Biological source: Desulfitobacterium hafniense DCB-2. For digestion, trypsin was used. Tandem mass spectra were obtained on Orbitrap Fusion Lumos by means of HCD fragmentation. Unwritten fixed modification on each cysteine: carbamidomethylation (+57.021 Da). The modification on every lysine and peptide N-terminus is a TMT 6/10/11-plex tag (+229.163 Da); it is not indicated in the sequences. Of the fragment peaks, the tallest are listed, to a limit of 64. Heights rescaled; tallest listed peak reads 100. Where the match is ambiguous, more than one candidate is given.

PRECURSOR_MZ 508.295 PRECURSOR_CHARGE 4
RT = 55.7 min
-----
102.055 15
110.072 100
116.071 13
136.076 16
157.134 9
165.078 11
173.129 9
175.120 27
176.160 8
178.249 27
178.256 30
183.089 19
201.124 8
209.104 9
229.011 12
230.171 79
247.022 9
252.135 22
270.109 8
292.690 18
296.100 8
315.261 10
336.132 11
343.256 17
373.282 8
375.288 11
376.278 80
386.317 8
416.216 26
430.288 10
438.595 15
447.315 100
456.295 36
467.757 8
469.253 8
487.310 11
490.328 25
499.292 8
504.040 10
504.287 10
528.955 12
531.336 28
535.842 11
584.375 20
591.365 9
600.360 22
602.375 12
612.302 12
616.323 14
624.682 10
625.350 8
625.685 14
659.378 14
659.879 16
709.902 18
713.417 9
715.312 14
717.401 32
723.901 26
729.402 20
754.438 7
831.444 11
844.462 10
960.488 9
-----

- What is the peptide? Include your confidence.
  ISTADNEKEHAK (0.99)

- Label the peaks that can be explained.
  376.28 y(1) | 447.32 y(2) | 584.38 y(3) | 292.69 y(3)++ | 713.42 y(4) | 535.84 y(5)++ | 600.36 y(6)++ | 438.60 y(7)+++ | 844.46 y(11)++ | 343.26 b(1) | 430.29 b(2) | 531.34 b(3) | 602.38 b(4) | 717.40 b(5) | 831.44 b(6) | 960.49 b(7) | 659.38 b(8)++ | 723.90 b(9)++ | 315.26 a(1) | 504.04 p-NH3++++ | 209.10 int HA | 487.31 int EK | 102.06 immonium E | 110.07 immonium H | 230.17 intact tag | 504.29 p-NH3++++ isotope | 659.88 b(8)++ isotope

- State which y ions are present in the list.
  y1, y2, y3, y4, y5, y6, y7 and y11.